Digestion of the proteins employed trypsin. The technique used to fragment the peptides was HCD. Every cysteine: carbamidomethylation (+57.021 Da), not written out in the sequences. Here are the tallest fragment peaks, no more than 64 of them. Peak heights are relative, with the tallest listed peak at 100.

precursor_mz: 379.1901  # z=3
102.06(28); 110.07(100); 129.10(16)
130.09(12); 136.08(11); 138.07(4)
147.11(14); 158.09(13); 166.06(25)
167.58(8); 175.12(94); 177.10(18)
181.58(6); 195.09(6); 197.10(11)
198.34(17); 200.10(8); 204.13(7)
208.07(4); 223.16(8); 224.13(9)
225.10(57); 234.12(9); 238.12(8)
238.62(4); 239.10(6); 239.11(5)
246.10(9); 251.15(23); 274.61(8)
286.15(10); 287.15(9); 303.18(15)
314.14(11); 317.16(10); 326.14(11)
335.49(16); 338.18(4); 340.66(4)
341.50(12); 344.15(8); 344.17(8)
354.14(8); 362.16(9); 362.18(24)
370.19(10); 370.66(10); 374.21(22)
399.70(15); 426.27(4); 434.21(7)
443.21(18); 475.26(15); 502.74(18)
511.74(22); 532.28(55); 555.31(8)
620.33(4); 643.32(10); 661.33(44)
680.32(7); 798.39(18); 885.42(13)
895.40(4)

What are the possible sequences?
IHSHEGTAQR, probability 99%

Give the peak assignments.
  110.07 H immonium
  175.12 y(1)
  225.10 int. HS
  532.28 y(5)
  661.33 y(6)
  102.06 E immonium
  251.15 b(2)
  374.21 y(3)
  511.74 y(9)²⁺
  443.21 y(8)²⁺
  502.74 y(9)-H2O²⁺
  798.39 y(7)
  399.70 y(7)²⁺
  475.26 y(4)
  303.18 y(2)
  885.42 y(8)
  158.09 y(1)-NH3
  341.50 y(9)³⁺
  197.10 int. HS-CO
  643.32 y(6)-H2O
  286.15 y(2)-NH3
  362.16 int. HSH
  354.14 int. SHE
  344.15 int. HSH-H2O
  223.16 a(2)
  238.12 b(4)²⁺
  200.10 int. AQ
  434.21 y(8)-H2O²⁺
  338.18 b(3)